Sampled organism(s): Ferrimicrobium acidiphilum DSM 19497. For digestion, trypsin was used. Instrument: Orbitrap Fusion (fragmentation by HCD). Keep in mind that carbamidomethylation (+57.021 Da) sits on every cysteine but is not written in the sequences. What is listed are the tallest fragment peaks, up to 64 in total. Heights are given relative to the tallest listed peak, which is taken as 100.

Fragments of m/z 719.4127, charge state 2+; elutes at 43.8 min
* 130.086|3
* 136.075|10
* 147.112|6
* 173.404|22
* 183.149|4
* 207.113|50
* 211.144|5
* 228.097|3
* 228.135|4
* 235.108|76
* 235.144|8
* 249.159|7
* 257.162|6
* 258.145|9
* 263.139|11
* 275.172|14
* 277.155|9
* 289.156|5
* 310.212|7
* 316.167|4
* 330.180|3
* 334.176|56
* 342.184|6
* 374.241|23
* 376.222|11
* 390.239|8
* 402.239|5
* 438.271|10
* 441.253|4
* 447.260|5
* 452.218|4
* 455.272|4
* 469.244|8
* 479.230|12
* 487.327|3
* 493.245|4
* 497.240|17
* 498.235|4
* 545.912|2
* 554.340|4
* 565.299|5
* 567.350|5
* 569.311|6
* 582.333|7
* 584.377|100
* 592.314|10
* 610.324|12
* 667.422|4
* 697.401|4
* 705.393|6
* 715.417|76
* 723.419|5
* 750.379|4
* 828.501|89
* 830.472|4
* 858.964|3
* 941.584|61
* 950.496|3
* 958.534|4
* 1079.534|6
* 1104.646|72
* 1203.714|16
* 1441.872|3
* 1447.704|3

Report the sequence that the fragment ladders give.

The precursor m/z of 719.4127 at charge 2+ translates to a neutral mass of 1436.811 Da.

From the C-terminus, the y series, with water plus one proton (19.018) as its origin:
y1 147.112: +128.094 = K
y2 275.172: +128.060 = Q
y3 374.241: +99.069 = V
y4 487.327: +113.086 = L/I
y5 584.377: +97.050 = P
y6 715.417: +131.040 = M
y7 828.501: +113.084 = L/I
y8 941.584: +113.083 = L/I
y9 1104.646: +163.062 = Y
y10 1203.714: +99.068 = V
The whole peptide (MH+) lies 234.10 above the last y ion, matching possibly A + Y, or F + S, or H + P

From the N-terminus, the b series, with one proton (1.007) as its origin:
b2 235.108: +234.101 = possibly A + Y, or F + S, or H + P
b3 334.176: +99.068 = V
b4 497.240: +163.064 = Y
b5 610.324: +113.084 = L/I

Partial sequence: <gap 234.101>VYLLMPLVQK. Mass does not tell L from I, so L stands for either.

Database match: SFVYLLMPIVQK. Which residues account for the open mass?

The gap of 234.101 is SF, calculated 234.100.
Whole peptide: calculated 1436.810 Da, measured 1436.811.

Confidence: secure, 99%
Matched peaks: y5 at 584.377, y7 at 828.501, b2 at 235.108, y6 at 715.417, y9 at 1104.646, y8 at 941.584, b3 at 334.176, a2 at 207.113, y3 at 374.241, b4 at 497.240, y10 at 1203.714, y2 at 275.172, b4-H2O at 479.230, b5 at 610.324, internal-VY at 263.139, internal-VYL at 376.222, internal-PIVQ at 438.271, imm Y at 136.075, b5-H2O at 592.314, y2-NH3 at 258.145, internal-YL at 277.155, a4 at 469.244, internal-VY-CO at 235.144, internal-YLL at 390.239, internal-PIV at 310.212, internal-YL-CO at 249.159, a5 at 582.333, y2-H2O at 257.162, internal-LMP at 342.184, y1 at 147.112, b6-H2O at 705.393, internal-PI at 211.144, y5-NH3 at 567.350, internal-MPIV at 441.253, internal-LLMP at 455.272, internal-PI-CO at 183.149, internal-VQ at 228.135, b3-H2O at 316.167, y1-NH3 at 130.086, y4 at 487.327